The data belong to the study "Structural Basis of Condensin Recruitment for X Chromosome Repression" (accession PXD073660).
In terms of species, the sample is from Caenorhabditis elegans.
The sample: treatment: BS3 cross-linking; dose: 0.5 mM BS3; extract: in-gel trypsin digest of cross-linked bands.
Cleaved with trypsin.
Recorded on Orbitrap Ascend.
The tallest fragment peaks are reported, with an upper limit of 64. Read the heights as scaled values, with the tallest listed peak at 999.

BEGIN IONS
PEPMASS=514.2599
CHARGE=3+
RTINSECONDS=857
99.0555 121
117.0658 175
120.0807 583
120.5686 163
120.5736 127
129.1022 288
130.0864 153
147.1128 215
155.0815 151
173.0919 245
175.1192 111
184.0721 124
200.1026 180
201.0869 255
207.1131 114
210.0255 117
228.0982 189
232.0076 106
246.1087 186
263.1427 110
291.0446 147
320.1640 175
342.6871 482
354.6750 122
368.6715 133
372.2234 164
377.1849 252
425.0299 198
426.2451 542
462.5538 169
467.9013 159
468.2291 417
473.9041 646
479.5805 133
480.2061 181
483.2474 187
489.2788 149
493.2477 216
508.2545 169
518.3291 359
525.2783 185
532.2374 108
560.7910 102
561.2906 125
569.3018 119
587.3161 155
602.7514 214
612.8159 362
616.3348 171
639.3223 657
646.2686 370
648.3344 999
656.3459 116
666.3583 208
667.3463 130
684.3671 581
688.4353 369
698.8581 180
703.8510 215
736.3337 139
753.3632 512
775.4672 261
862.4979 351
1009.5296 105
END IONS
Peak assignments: [(147.1128, "y1 +K"), (518.3291, "y5"), (688.4353, "y7 +GI"), (775.4672, "y8 +S"), (862.4979, "y9 +S"), (1009.5296, "y10 +M[+15.9949]"), (569.3018, "y11^2 +Q"), (612.8159, "y12^2 +S"), (648.3344, "y13^2 +A"), (698.8581, "y14^2 +T"), (246.1087, "b2 +[+57.0215]-ST"), (532.2374, "b5 +ASQ"), (129.1022, "y1-H2O"), (130.0864, "y1-NH3"), (560.7910, "y11-NH3^2"), (616.3348, "y13-CH4SO^2"), (228.0982, "b2-H2O"), (117.0658, "a1"), (508.2545, "parent-H2O^3"), (372.2234, "TAAK internal"), (561.2906, "y11-NH3^2 13C")]
Sequences that fit:
#1 [+57.0215]-STASQM[+15.9949]SSGITAAKK [80%]